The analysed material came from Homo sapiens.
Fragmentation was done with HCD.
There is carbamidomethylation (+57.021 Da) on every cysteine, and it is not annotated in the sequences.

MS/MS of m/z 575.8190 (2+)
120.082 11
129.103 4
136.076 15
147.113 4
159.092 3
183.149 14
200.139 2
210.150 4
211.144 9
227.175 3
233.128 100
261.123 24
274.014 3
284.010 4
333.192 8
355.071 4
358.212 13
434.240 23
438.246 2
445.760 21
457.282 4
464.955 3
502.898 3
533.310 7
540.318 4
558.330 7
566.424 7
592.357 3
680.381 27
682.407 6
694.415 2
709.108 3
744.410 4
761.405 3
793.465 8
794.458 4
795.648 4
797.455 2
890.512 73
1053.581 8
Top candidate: PYPLFVTWK
Estimated probability: 99%
Alternative assignments: n/a
Modified residues: none
Formula: C60H83N11O12
Intensity explained: 85%
Bond coverage: 8 of 8
Neutral mass: 1149.623 Da
Residues the ladder does not order: none
Fragment assignments: a(2) at 233.13; y(7) at 890.51; y(5) at 680.38; b(2) at 261.12; y(3) at 434.24; y(7)^2 at 445.76; Imm-Y at 136.08; PL-28 internal at 183.15; PLF internal at 358.21; Imm-F at 120.08; PL internal at 211.14; y(6) at 793.47; y(2) at 333.19; y(8) at 1053.58; PLFVT internal at 558.33; y(4) at 533.31; PLFVTW internal at 744.41; y(1)-18 at 129.10; PLFV internal at 457.28; y(1) at 147.11; Imm-W at 159.09